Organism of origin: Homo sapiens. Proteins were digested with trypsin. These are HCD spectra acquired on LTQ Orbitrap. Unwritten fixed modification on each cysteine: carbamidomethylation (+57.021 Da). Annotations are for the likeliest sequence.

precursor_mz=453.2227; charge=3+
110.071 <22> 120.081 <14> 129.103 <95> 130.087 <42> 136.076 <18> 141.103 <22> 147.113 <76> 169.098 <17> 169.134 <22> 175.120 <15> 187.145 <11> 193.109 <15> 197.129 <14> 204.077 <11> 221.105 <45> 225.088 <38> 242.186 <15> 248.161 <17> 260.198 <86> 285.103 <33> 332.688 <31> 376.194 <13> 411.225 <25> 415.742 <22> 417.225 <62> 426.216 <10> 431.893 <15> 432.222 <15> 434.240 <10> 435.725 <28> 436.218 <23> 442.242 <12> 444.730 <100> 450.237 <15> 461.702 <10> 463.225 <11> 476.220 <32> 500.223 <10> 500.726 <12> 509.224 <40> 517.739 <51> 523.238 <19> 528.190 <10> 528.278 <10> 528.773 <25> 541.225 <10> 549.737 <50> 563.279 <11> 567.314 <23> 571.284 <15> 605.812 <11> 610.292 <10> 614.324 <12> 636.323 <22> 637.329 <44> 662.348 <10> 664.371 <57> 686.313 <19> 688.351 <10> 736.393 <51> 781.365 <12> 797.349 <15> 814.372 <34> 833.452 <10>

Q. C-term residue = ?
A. K = lysine.

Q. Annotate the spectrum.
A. imm H (110.07); y1-H2O (129.10); y1-NH3 (130.09); y1 (147.11); b2-CH4SO (221.11); y2-H2O (242.19); y2 (260.20); b2 (285.10); y7^2 (415.74); prec-CH4SO^3 (431.89); internal GLRD (442.24); b4 (528.19); y9-H2O^2 (528.28); y9-NH3^2 (528.77); b9-NH3^2 (541.23); b9^2 (549.74); y10^2 (605.81)

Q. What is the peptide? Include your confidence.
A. {"M[Oxidation]HQDEGLRDLK": "fairly confident"}

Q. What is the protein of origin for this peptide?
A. Angiomotin (AMOT, Q4VCS5), residues 157 to 167.

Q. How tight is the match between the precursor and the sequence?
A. Computed m/z 453.2225, giving +0.5 ppm error.